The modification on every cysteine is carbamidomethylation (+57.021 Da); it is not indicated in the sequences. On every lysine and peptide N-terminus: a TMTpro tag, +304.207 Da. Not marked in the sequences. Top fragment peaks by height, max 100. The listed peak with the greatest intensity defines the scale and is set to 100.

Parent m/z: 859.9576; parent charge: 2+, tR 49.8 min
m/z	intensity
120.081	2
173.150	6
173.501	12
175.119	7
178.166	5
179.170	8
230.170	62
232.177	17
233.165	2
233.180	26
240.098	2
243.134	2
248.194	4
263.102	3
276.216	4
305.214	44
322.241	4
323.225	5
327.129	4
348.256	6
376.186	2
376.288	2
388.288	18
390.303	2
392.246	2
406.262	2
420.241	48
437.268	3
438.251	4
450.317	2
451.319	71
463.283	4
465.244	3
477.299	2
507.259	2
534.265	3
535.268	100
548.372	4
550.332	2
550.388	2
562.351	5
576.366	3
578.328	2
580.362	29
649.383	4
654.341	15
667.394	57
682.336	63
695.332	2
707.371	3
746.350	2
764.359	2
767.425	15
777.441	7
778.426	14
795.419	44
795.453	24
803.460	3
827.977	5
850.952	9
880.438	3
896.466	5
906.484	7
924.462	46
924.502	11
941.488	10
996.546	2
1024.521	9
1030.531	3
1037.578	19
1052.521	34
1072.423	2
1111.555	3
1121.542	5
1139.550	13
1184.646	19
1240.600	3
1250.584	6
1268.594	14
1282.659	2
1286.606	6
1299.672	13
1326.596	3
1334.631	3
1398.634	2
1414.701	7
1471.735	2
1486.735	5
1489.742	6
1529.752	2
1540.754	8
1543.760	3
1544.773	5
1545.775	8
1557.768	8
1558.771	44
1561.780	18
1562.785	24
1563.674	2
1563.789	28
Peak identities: F immonium 120.08, int LE 243.13, int DF 263.10, tag ion 305.21, int DFL 376.19, a1 392.25, b1 420.24, y1 451.32, b2 535.27, y2-H2O 562.35, y2 580.36, y3-H2O 649.38, a3 654.34, y3 667.39, b3 682.34, a4 767.43, y4-H2O 777.44, y4-NH3 778.43, b4 795.42, y4 795.45, precursor-H2O++ 850.95, a5 896.47, y5-H2O 906.48, b5 924.46, y5 924.50, a6 1024.52, y6 1037.58, b6 1052.52, a7 1111.56, b7-H2O 1121.54, b7 1139.55, y7 1184.65, a8 1240.60, b8-H2O 1250.58, b8 1268.59, y8 1299.67
Top candidate: DDFLEQSEK
Certainty: 0.99
Competing matches: none found
Mods: only the fixed ones
Elemental formula: C63[13C]14H121N13[15N]4O26
From protein: Serpin family F member 2 (Serpinf2, A0A8I6AQI7)
Location: 246-254
Taxon: Rattus norvegicus
Precursor neutral mass: 1717.901 Da
Order taken from the database: none

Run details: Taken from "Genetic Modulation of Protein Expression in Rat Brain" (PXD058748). Origin (species): Rattus norvegicus. Recorded for this sample: material: whole brain. Enzymatic digestion was performed using trypsin. Fragmentation was carried out by HCD, with Orbitrap Fusion as the instrument.